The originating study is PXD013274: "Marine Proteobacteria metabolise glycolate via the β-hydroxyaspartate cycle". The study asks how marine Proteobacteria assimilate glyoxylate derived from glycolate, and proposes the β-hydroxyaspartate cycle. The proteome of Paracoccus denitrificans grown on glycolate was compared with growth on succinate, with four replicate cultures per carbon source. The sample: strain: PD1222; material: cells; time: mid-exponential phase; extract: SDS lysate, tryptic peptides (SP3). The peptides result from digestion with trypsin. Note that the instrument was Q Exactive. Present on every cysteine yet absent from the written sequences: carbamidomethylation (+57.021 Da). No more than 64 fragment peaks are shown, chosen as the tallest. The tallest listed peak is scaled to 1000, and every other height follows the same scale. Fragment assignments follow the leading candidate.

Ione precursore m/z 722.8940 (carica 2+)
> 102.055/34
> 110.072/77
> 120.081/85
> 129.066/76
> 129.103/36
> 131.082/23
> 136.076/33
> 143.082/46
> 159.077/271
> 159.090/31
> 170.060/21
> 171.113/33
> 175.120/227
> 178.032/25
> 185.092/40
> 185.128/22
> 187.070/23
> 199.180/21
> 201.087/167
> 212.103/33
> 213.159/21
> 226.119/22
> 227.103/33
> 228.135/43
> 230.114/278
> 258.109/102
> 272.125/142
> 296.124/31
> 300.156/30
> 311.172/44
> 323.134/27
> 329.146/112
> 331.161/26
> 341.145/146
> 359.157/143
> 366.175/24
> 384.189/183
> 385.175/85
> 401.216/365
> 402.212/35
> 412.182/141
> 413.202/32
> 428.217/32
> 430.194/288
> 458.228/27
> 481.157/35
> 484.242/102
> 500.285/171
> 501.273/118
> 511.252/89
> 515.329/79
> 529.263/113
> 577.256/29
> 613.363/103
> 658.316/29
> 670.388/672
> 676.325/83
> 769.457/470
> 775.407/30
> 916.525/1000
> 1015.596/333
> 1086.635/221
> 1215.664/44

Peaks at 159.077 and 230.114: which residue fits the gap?
The gap equals 71.037 and corresponds to alanine (A), which has a residue mass of 71.037.

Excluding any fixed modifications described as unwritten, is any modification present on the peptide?
None.

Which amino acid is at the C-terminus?
R, arginine.

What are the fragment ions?
175.120 y1, 401.216 y3, 500.285 y4, 613.363 y5, 670.388 y6, 769.457 y7, 916.525 y8, 1015.596 y9, 1086.635 y10, 1215.664 y11, 159.077 b2, 230.114 b3, 359.157 b4, 430.194 b5, 529.263 b6, 676.325 b7, 775.407 b8, 384.189 y3-17, 212.103 b3-18, 341.145 b4-18, 412.182 b5-18, 511.252 b6-18, 658.316 b7-18, 131.082 a2, 331.161 a4, 129.066 internal GA, 171.113 internal AV, 201.087 internal AE, 213.159 internal IV, 227.103 internal PE, 258.109 internal GAE, 272.125 internal AEA, 300.156 internal EAV, 329.146 internal GAEA, 102.055 Imm-E, 120.081 Imm-F

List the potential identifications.
TGAEAVFVGIVPER
How sure: 99%

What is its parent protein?
Asparaginase (Pden_2503, A1B4Z6), residues 251 to 264.

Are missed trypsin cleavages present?
No site was missed.

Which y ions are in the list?
y1, y3, y4, y5, y6, y7, y8, y9, y10 and y11.